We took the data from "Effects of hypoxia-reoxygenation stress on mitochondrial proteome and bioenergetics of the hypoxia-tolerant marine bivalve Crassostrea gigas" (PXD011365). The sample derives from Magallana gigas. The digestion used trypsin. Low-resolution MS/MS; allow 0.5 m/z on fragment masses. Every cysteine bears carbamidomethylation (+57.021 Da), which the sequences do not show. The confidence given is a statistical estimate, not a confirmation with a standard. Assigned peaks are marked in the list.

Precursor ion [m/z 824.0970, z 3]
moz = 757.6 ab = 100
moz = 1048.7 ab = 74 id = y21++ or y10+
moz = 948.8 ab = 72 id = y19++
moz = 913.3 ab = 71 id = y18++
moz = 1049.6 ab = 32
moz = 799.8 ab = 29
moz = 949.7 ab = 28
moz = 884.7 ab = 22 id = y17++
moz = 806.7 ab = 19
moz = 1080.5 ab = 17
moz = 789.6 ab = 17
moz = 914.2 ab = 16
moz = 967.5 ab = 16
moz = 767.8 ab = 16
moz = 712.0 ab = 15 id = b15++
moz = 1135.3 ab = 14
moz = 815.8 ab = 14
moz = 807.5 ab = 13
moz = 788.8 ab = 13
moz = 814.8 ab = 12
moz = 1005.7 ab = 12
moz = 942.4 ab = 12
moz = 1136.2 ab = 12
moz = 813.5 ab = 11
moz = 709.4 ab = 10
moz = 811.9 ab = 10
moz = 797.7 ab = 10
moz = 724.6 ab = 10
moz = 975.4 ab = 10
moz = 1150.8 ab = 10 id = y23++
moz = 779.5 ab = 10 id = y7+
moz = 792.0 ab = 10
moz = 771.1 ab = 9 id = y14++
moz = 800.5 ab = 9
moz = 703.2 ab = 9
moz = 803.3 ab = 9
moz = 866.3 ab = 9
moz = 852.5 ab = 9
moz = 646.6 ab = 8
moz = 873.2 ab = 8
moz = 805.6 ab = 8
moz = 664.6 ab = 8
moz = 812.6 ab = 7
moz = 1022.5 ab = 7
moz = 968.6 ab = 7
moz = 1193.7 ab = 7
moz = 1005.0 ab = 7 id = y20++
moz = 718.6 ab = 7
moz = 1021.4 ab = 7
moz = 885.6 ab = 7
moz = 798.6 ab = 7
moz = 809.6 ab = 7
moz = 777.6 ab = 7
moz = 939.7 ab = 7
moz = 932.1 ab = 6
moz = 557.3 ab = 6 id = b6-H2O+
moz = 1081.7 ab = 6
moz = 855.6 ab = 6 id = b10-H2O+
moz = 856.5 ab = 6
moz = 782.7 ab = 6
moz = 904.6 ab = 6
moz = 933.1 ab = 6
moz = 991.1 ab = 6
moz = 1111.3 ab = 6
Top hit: GLGFSIAGGIGNQHIPGDN(deam)GIFVTK (0.90)
Mods: deamidation on N19
Matched intensity: 31%
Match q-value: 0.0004
Measured neutral mass: 2469.269 Da
Residues the ladder does not order: G1-L2, G3-S5, G9-G11, N12-I15, P16-D18, N19-K25